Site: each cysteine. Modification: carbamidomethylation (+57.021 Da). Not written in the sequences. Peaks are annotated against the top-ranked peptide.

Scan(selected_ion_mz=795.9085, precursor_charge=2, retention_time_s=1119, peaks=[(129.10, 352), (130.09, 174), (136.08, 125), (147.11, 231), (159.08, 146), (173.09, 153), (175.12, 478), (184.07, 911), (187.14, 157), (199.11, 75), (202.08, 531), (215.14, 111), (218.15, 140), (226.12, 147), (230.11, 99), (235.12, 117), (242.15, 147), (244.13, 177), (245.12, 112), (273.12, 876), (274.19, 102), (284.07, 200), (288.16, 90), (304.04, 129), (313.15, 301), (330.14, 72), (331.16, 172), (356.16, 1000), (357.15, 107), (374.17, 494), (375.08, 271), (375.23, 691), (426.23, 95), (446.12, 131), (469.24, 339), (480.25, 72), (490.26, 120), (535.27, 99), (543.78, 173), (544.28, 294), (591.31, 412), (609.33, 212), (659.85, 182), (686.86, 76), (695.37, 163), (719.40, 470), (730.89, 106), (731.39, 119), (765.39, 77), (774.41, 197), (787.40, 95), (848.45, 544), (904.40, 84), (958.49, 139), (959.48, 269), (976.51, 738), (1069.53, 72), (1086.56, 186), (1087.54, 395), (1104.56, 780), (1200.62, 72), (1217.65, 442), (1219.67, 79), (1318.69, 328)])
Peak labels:
b4-H2O 356.16
b2-H2O 184.07
b3 273.12
y9 1104.56
y8 976.51
y3 375.23
y7 848.45
b2 202.08
b4 374.17
y1 175.12
y6 719.40
y10 1217.65
y5 591.31
y9-NH3 1087.54
b5-H2O 469.24
y11 1318.69
y9-NH3++ 544.28
y8-NH3 959.48
y10++ 609.33
y9-H2O 1086.56
y11++ 659.85
internal AAT 244.13
y9-H2O++ 543.78
y12++ 695.37
internal TL-CO 187.14
internal AT 173.09
internal LQ 242.15
internal AAT-H2O 226.12
y8-H2O 958.49
y4 490.26
y13++ M+1 731.39
a3 245.12
internal TL 215.14
y13++ 730.89
y2 274.19
p-NH3++ 787.40
y8-NH3++ 480.25
y10-NH3 1200.62
Ranked matches:
1. [+43.0058]-SAATLQQEKTDTVR: 99%
PTMs: carbamylation on the N-terminus
Theoretical neutral mass: 1589.8009 Da
Matched intensity: 77%
Bond coverage: 13 of 13
Species: Homo sapiens
Observed mass: 1589.802 Da

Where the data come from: The sample material stems from Homo sapiens. Cleaved with trypsin. Tandem mass spectra were obtained by HCD.